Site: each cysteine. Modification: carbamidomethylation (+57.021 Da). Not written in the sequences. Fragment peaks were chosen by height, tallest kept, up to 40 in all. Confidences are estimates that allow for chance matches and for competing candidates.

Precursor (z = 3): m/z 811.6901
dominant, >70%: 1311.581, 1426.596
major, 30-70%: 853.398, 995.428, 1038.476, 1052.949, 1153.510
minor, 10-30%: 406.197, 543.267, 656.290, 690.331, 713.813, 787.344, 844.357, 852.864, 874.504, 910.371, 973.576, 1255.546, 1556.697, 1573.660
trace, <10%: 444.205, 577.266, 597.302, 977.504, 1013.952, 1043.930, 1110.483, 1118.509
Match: NTLDGLDMFDGTDGQYFHSGSR
P(correct): 99%
Chemical formula: C103H149N29O38S
Mass error: +6.0 ppm
Explained intensity: 86%
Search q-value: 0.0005
Neutral mass: 2432.048 Da
Order not fixed by the main ion series: N1-L3, G5-L6, G11-T12, G14-Q15, S19-R22
Matched peaks: 1426.596 (y13); 1311.581 (y12); 1038.476 (y9); 1153.510 (y10); 853.398 (y7); 995.428 (y18(2+)); 1052.949 (y19(2+)); 690.331 (y6); 406.197 (y4); 543.267 (y5); 787.344 (y14(2+)); 910.371 (y16(2+)); 1573.660 (y14); 713.813 (y13(2+)); 656.290 (y12(2+)); 852.864 (y15(2+)); 844.357 (y15-NH3(2+)); 1043.930 (y19-H2O(2+)); 444.205 (b4); 577.266 (y10(2+))

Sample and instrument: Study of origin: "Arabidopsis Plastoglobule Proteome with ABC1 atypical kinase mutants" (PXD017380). In terms of species, the sample is from Arabidopsis thaliana. Recorded for this sample: strain: Col-0; time: 2.5 weeks growth; medium: soil, 16 hour photoperiod. The digest was prepared with trypsin. Instrument of acquisition: Q Exactive.